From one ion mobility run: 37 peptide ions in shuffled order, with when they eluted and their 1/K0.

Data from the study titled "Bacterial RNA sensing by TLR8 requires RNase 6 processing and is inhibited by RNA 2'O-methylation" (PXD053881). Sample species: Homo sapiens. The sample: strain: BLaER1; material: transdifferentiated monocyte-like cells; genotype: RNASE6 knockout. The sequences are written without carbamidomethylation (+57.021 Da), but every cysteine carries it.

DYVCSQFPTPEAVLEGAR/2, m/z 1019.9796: 82.0 min, 1/K0 1.140
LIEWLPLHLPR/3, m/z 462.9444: 82.1 min, 1/K0 0.784
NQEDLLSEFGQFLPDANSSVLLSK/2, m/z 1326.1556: 93.2 min, 1/K0 1.371
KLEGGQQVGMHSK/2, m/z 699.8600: 6.5 min, 1/K0 0.968
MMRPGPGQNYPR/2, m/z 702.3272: 33.1 min, 1/K0 0.939
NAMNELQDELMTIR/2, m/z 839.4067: 82.5 min, 1/K0 1.063
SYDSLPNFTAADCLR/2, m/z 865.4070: 70.2 min, 1/K0 1.053
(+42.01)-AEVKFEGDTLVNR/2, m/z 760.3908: 46.2 min, 1/K0 1.031
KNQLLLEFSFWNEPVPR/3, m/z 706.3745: 85.4 min, 1/K0 0.876
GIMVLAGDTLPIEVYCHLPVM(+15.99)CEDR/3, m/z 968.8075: 86.8 min, 1/K0 1.016
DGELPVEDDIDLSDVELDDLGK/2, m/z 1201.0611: 87.2 min, 1/K0 1.284
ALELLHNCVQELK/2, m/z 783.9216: 54.4 min, 1/K0 1.069
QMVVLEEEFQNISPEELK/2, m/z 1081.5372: 83.2 min, 1/K0 1.267
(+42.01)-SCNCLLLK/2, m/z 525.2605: 42.7 min, 1/K0 0.891
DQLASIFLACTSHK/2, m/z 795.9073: 68.9 min, 1/K0 1.112
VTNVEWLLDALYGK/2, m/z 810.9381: 91.5 min, 1/K0 1.049
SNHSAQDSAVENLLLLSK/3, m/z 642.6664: 68.9 min, 1/K0 0.823
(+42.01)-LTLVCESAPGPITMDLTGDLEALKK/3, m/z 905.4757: 88.8 min, 1/K0 1.008
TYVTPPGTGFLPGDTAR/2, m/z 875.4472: 64.2 min, 1/K0 1.073
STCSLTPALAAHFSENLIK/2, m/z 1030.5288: 73.9 min, 1/K0 1.298
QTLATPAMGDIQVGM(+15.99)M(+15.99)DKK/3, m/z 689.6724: 43.0 min, 1/K0 0.886
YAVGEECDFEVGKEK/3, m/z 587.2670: 36.0 min, 1/K0 0.866
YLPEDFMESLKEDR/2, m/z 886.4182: 73.6 min, 1/K0 1.111
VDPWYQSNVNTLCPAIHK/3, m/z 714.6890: 63.2 min, 1/K0 0.924
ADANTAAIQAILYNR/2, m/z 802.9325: 72.6 min, 1/K0 1.057
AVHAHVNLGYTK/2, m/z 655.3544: 12.1 min, 1/K0 0.959
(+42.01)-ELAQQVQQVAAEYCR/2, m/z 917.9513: 74.3 min, 1/K0 1.096
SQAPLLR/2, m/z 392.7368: 15.9 min, 1/K0 0.753
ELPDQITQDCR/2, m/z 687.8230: 31.5 min, 1/K0 0.927
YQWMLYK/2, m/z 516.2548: 58.7 min, 1/K0 0.836
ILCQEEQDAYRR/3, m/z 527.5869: 17.5 min, 1/K0 0.806
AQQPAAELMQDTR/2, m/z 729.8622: 37.3 min, 1/K0 0.999
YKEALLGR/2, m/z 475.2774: 15.2 min, 1/K0 0.831
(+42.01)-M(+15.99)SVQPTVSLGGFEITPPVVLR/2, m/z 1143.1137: 91.3 min, 1/K0 1.245
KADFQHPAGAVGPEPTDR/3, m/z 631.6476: 20.2 min, 1/K0 0.831
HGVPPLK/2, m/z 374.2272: 7.5 min, 1/K0 0.709
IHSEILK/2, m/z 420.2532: 14.1 min, 1/K0 0.786